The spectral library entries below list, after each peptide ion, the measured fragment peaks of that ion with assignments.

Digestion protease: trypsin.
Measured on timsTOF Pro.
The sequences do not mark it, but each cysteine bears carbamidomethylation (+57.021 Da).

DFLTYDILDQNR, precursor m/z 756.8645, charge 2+
#1 [235.103, 18] = a2
#2 [263.102, 15] = b2
#3 [289.159, 12] = y2
#4 [376.186, 16] = b3
#5 [380.151, 8]
#6 [401.198, 8]
#7 [459.224, 22] = b4-H2O
#8 [477.228, 35] = b4
#9 [479.233, 10]
#10 [480.656, 10]
#11 [494.221, 10]
#12 [494.235, 7]
#13 [498.244, 10]
#14 [509.195, 13]
#15 [524.279, 8]
#16 [532.240, 56] = y4
#17 [534.251, 8]
#18 [560.771, 12]
#19 [576.270, 11]
#20 [622.281, 16] = b5-H2O
#21 [627.303, 16]
#22 [628.329, 9]
#23 [645.327, 71] = y5
#24 [656.855, 8]
#25 [705.199, 8]
#26 [737.318, 11] = b6-H2O
#27 [741.300, 19]
#28 [749.837, 10]
#29 [759.400, 17]
#30 [833.436, 9]
#31 [873.432, 100] = y7
#32 [875.451, 8]
#33 [880.487, 16]
#34 [880.932, 7]
#35 [900.447, 15]
#36 [937.502, 11]
#37 [1036.494, 59] = y8
#38 [1116.516, 8]
#39 [1137.541, 44] = y9
#40 [1261.597, 8]
Confidence: 99%